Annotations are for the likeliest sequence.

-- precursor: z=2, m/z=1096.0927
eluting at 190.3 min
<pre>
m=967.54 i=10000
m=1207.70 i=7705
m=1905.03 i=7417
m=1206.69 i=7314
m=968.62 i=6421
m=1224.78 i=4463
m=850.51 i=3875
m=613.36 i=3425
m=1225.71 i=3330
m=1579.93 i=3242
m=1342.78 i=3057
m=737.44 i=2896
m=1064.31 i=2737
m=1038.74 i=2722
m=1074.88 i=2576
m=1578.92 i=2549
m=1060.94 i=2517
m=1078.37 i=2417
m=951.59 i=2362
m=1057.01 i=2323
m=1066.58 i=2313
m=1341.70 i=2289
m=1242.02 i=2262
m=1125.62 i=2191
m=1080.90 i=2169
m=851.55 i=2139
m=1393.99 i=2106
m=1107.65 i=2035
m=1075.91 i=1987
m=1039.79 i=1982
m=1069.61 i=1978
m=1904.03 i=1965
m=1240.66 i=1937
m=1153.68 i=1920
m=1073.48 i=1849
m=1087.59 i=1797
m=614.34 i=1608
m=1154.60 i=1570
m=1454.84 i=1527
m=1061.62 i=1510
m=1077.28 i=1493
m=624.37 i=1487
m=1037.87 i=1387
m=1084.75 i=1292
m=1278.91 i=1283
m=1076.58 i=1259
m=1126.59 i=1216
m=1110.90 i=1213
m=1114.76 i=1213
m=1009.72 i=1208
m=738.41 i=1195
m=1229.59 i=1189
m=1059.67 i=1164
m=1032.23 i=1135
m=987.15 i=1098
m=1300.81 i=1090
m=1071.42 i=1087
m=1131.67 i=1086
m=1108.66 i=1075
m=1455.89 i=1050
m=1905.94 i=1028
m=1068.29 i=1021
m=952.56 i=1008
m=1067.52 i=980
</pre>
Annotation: y(9) = 967.54, b(10)-H2O = 1206.69, y(9) M+1 = 968.62, b(10) = 1224.78, b(6) = 850.51, y(5) = 613.36, b(10) M+1 = 1225.71, b(5) = 737.44, b(14) = 1578.92, b(7) = 951.59, y(10) = 1066.58, y(13) = 1341.70, b(9) = 1125.62, b(6) M+1 = 851.55, b(9)-H2O = 1107.65, b(17) = 1904.03, y(12) = 1240.66, y(11) = 1153.68, y(5) M+1 = 614.34, y(11) M+1 = 1154.60, y(14) = 1454.84, b(4) = 624.37, b(9) M+1 = 1126.59, b(5) M+1 = 738.41, b(9)-H2O M+1 = 1108.66, y(14) M+1 = 1455.89, b(7) M+1 = 952.56, y(10) M+1 = 1067.52
Candidate peptides:
#1 (tmt)-YGSSLLTSSVPAGEPLDIR | 99%
Modified residues: a TMT 6/10/11-plex tag on the N-terminus
Chemical formula: C94[13C]4H160N23[15N]O32
Theoretical neutral mass: 2190.1735 Da
Error: -1.2 ppm
Cleavages seen: 9 of 18
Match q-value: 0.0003
Precursor neutral mass: 2190.171 Da
Stretches of unproven order: Y1-S4, P11-E14, P15-D17, I18-R19

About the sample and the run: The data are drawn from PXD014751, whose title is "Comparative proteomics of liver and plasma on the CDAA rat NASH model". The sample derives from Rattus norvegicus. Conditions of this sample: strain: Han Wistar (RjHan:WI); time: 12 weeks on diet; diet: CDAA and CSAA animals mixed in one TMT plex. Digestion enzyme: trypsin. Acquisition: CID on Orbitrap Fusion Lumos. Fragments were measured at unit resolution, so match them within 0.5 m/z.